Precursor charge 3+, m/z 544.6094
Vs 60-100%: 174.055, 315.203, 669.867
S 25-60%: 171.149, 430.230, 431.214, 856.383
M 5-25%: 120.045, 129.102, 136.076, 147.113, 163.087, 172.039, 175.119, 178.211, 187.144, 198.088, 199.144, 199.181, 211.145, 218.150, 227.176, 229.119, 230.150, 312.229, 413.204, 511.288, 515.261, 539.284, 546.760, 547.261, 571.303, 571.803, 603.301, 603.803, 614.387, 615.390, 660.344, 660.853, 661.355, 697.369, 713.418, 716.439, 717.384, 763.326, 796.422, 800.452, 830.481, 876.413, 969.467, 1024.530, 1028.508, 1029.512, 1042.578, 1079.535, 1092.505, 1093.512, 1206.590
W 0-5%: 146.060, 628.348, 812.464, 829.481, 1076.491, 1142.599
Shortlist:
  (ac)-WVNM(ox)IESGIIDPAK selected as M+1 (very likely, 85%)
  none of these (long shot, 15%)
PTMs: acetylation on the N-terminus and oxidation on M4
Elemental formula: C73H115N17O23S
Monoisotopic mass: 1629.8072 Da
Backbone bonds with an ion: 7 of 13
Measured neutral mass: 1630.806 Da (M+1 peak)
Residues whose order the peaks leave open: W1-M4, I5-E6, G8-I10
Fragment matches: {"147.113": "y1", "218.150": "y2", "315.203": "y3", "430.230": "y4", "713.418": "y7", "800.452": "y8", "1042.578": "y10", "129.102": "y1-H2O", "413.204": "y4-NH3"}

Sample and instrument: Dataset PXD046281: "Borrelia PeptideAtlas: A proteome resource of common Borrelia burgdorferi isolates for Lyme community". The biological source of the sample is Borreliella burgdorferi. Sample conditions: run type: fraction series; strain: B31-5A4; extract: total proteome, high pH reversed-phase fractionation; fraction: fraction 5.